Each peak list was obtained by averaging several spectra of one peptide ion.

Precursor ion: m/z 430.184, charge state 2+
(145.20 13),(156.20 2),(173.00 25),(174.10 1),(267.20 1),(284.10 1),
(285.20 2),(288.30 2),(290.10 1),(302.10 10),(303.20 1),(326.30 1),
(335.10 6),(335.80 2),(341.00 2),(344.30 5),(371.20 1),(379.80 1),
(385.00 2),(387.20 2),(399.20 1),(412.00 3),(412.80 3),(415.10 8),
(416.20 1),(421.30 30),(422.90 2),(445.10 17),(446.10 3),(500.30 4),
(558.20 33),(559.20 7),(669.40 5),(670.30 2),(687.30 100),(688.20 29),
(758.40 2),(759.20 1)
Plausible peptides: {"TAEIC[Carbamidomethyl]EH": "confident"}
Formula: C34H54N10O14S | Share of listed intensity explained: 90% | Bonds covered: 5 of 6
Marked peaks:
- 687.30: y5
- 558.20: y4
- 421.30: parent-H2O^2
- 688.20: y5 13C
- 173.00: b2
- 445.10: y3
- 145.20: a2
- 302.10: b3
- 415.10: b4
- 559.20: y4 13C
- 335.10: y5-H2O^2
- 669.40: y5-H2O
- 344.30: y5^2
- 446.10: y3 13C
- 285.20: y2
- 758.40: y6
- 670.30: y5-H2O 13C
- 387.20: a4
- 416.20: b4 13C

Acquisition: The biological material was derived from Escherichia coli. The data were collected using CID fragmentation. The fragment scans are low resolution (about ±0.5 m/z).